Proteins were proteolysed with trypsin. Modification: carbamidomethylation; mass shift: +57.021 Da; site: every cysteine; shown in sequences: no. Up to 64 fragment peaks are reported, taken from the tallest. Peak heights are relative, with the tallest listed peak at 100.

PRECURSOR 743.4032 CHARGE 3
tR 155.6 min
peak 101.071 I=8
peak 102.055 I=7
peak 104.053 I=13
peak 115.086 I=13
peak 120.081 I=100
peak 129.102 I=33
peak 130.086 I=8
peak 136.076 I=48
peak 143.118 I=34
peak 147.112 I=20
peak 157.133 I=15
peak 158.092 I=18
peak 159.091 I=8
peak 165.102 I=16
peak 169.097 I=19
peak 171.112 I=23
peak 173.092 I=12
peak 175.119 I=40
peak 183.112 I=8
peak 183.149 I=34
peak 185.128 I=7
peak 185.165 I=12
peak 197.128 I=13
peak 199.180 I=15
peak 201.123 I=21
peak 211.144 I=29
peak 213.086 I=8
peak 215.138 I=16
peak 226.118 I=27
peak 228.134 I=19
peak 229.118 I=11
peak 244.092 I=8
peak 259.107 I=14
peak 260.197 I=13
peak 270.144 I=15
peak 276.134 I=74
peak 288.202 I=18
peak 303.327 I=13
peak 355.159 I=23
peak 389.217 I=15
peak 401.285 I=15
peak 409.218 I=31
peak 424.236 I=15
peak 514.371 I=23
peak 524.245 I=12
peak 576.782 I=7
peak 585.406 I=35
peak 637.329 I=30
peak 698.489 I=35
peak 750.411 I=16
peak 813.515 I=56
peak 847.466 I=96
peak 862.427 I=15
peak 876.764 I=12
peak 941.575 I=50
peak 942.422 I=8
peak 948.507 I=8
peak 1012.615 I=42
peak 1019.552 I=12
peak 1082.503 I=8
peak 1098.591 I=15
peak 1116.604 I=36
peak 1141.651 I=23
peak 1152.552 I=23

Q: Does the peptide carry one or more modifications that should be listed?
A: No.

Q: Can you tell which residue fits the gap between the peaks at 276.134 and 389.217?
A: Between the peaks lies a gap of 113.083, matching leucine or isoleucine (L/I), for which the residue mass is 113.084.

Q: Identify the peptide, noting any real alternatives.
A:
1) FQITGLDSPQEAQDLALLLR	0.99

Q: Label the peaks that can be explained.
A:
imm. Q	101.071
imm. E	102.055
imm. F	120.081
y1-NH3	158.092
y1	175.119
b2-NH3	259.107
b2	276.134
y2	288.202
int PQE	355.159
b3	389.217
y3	401.285
y4	514.371
y5	585.406
y6	698.489
y7	813.515
b8	862.427
y8	941.575
y9	1012.615
y10	1141.651
Further peaks fit a co-eluting peptide: GLMDFAAENFPSTPLLDYAR/3 at m/z 743.36, with b2 171.112, y3 409.218, y4 524.245, y5 637.329, y6 750.411, y7 847.466, y8 948.507